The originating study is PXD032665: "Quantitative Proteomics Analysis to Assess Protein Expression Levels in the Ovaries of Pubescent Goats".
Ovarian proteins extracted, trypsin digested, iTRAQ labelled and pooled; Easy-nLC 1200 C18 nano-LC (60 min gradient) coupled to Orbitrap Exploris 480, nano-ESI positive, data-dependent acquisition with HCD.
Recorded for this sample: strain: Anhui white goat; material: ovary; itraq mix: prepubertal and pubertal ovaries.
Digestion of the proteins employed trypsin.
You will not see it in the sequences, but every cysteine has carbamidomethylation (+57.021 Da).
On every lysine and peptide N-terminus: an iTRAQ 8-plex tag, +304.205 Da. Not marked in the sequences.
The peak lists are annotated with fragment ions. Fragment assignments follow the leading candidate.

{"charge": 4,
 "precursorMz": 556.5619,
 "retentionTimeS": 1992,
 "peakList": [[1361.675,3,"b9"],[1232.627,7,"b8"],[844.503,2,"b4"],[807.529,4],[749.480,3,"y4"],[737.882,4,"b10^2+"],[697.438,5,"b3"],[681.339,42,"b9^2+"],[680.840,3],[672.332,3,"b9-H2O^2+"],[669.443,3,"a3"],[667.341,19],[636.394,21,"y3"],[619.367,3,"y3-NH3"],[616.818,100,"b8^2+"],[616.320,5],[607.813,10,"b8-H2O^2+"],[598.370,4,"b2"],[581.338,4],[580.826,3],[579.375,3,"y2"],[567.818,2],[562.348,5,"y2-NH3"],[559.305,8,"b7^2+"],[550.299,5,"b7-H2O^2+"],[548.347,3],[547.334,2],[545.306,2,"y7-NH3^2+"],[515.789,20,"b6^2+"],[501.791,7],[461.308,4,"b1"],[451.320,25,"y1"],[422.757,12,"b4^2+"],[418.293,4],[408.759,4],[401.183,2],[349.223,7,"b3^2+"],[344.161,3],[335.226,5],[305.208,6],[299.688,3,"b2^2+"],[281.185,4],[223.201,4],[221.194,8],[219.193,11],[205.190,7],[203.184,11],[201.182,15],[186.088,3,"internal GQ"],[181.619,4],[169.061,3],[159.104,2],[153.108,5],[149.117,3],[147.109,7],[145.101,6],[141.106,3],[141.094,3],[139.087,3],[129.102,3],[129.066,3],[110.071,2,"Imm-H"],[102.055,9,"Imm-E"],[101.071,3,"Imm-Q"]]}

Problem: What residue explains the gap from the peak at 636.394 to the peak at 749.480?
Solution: The spacing comes out at 113.086. That corresponds to leucine or isoleucine (L/I), residue mass 113.084.

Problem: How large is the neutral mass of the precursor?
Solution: Neutral mass: 2222.218 Da; formula: (m/z − 1.00728) × 4.

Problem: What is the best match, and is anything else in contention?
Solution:
1. RHVFGESDELIGQK: 0.99